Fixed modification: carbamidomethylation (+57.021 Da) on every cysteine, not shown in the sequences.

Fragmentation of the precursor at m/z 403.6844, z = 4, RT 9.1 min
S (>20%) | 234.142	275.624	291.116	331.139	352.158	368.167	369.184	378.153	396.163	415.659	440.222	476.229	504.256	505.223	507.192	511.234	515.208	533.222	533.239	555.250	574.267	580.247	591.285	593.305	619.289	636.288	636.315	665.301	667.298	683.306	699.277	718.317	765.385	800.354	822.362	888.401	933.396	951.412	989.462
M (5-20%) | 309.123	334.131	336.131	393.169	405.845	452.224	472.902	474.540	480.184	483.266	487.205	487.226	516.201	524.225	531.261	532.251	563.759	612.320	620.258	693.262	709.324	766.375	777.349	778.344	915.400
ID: HGNSHQGEPRDYSK
Assignment confidence: near certain
Could also be: none found
Modified residues: none | Elemental formula: C66H98N24O24 | Calculated monoisotopic mass: 1610.7186 Da | Explained intensity: 39% | Organism: Homo sapiens | Residues whose order the peaks leave open: H1-G2, N3-S4, G7-E8, P9-D11, S13-K14
Ion assignments: 234.14 -> y2, 291.12 -> b3-H2O, 331.14 -> b6²⁺, 368.17 -> a4, 369.18 -> int(PRD), 378.15 -> b4-H2O, 396.16 -> b4, 405.85 -> b11³⁺, 415.66 -> b8-NH3²⁺, 440.22 -> int(GEPR), 476.23 -> y8²⁺, 505.22 -> a5, 515.21 -> b5-H2O, 516.20 -> b5-NH3, 531.26 -> y9-H2O²⁺, 532.25 -> int(PRDY), 533.22 -> b5, 709.32 -> y12²⁺, 765.39 -> y6

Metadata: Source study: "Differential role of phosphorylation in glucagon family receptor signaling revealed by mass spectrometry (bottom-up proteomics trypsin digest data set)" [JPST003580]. The material is from Homo sapiens. Recorded for this sample: strain: FreeStyle 293-F; material: cells; treatment: vehicle (DMSO); time: 10 min. Protease: trypsin.